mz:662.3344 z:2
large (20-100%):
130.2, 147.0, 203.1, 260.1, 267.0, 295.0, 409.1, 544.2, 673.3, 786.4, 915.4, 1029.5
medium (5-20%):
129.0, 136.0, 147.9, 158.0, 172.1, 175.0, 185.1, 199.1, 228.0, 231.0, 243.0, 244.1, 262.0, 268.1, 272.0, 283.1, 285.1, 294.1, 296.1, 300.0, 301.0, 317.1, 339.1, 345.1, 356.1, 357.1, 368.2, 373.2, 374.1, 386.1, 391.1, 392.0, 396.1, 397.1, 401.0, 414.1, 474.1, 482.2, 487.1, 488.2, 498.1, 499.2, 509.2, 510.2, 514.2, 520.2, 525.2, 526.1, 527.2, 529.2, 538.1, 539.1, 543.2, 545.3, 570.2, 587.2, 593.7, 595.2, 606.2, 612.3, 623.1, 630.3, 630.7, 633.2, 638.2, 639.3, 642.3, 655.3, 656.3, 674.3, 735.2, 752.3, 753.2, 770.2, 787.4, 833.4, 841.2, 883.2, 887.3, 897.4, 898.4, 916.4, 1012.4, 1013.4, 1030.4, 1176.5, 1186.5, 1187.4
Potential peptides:
- M[Oxidation]FNELEGNLIK (almost certain, 99%)
Modified residues: oxidation on M1 | Elemental formula: C58H94N14O19S | Calculated monoisotopic mass: 1322.6540 Da | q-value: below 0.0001 | Source protein: heme oxygenase (biliverdin-producing) (Tery_0335, Q119L5) | Residues: 203-213 | Organism: Trichodesmium erythraeum | Observed mass: 1322.654 Da
Labelled peaks:
y1-H2O: 129.0
y1: 147.0
y2-NH3: 243.0
y2: 260.1
a2: 267.0
b2: 295.0
y3-NH3: 356.1
y3: 373.2
b3-H2O: 391.1
b3-NH3: 392.0
b3: 409.1
y4: 487.1
a4: 510.2
b4-H2O: 520.2
y5-NH3: 527.2
b4: 538.1
b4 M+1: 539.1
y5: 544.2
y5 M+1: 545.3
b5-H2O: 633.2
y6-H2O: 655.3
y6-NH3: 656.3
y6: 673.3
y6 M+1: 674.3
a6: 752.3
y7: 786.4
y7 M+1: 787.4
y8-H2O: 897.4
y8: 915.4
y8 M+1: 916.4
y9-NH3: 1012.4
y9-NH3 M+1: 1013.4
y9: 1029.5
y9 M+1: 1030.4
y10: 1176.5

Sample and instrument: Species of origin: Trichodesmium erythraeum IMS101. The sample: strain: IMS101. Proteins were subjected to digestion with trypsin. The instrument in this experiment was Orbitrap Fusion. Expect fragment mass errors of up to 0.5 m/z.